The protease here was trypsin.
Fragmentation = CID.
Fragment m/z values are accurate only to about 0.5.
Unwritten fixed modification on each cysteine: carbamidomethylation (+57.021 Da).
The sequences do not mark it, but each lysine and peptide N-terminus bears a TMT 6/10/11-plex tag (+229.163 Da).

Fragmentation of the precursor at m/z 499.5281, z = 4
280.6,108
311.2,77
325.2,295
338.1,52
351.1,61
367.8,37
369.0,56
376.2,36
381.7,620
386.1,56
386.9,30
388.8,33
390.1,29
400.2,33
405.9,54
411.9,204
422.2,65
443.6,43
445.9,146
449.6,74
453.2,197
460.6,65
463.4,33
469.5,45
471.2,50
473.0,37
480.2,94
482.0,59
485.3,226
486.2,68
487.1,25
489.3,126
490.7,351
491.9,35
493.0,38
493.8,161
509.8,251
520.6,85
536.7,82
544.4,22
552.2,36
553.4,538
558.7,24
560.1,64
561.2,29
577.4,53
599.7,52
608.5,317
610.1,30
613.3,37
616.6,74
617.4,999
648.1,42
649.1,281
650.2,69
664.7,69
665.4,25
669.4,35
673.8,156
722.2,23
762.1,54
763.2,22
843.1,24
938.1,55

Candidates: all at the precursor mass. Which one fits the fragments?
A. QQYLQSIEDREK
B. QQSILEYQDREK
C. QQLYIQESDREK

It's A: QQYLQSIEDREK. Count of matched b and y ions: 13 for A, 4 for B and 8 for C.

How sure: confident
Fragment assignments: 325.2 is b3^2; 376.2 is y1; 381.7 is b4^2; 411.9 is y8^3; 445.9 is b5^2; 453.2 is y5^2; 480.2 is b6-18^2; 489.3 is b6^2; 509.8 is y6^2; 553.4 is y7^2; 608.5 is y8-18^2; 617.4 is y8^2; 673.8 is y9^2